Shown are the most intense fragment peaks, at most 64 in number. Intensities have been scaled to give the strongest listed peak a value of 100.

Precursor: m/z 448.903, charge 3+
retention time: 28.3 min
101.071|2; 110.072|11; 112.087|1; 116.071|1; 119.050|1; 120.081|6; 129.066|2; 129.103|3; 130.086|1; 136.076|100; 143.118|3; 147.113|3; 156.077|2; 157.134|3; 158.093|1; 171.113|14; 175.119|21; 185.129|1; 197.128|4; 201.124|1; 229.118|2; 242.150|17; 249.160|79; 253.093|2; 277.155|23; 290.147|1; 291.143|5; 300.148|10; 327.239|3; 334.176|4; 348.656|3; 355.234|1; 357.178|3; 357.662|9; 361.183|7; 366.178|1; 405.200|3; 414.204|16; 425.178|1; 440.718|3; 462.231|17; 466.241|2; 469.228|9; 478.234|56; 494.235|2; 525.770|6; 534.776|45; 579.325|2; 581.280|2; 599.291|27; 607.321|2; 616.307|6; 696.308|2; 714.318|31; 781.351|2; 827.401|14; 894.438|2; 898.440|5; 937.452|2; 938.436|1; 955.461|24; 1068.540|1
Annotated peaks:
175.12  y1 +R
290.15  y2 +D
361.18  y3 +A
462.23  y4 +T
599.29  y5 +H
300.15  y5^2
714.32  y6 +D
357.66  y6^2
827.40  y7 +L
414.20  y7^2
898.44  y8 +A
955.46  y9 +G
478.23  y9^2
1068.54  y10 +L
534.78  y10^2
616.31  y11^2 +Y
277.16  b2 +LY
158.09  y1-17
581.28  y5-18
291.14  y5-18^2
696.31  y6-18
348.66  y6-18^2
405.20  y7-18^2
440.72  y8-18^2
937.45  y9-18
938.44  y9-17
469.23  y9-18^2
525.77  y10-18^2
249.16  a2
101.07  internal GA-28
129.07  internal GA
143.12  internal LG-28
157.13  internal AL-28
171.11  internal LG
185.13  internal AL
201.12  internal LD-28
229.12  internal LD
242.15  internal LGA
253.09  internal DH
334.18  internal YLG
355.23  internal LGAL
357.18  internal GALD
366.18  internal LDH
425.18  internal DHTA
110.07  imm. H
112.09  imm. R-17
136.08  imm. Y
Proposed peptide: LYLGALDHTADR (prob. 99%)
Modifications: none | Cleavages seen: 11 of 11 | Order not fixed by the main ion series: none

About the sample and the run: This one is from Homo sapiens. Sample details: material: blood plasma. Spectra were acquired by HCD fragmentation.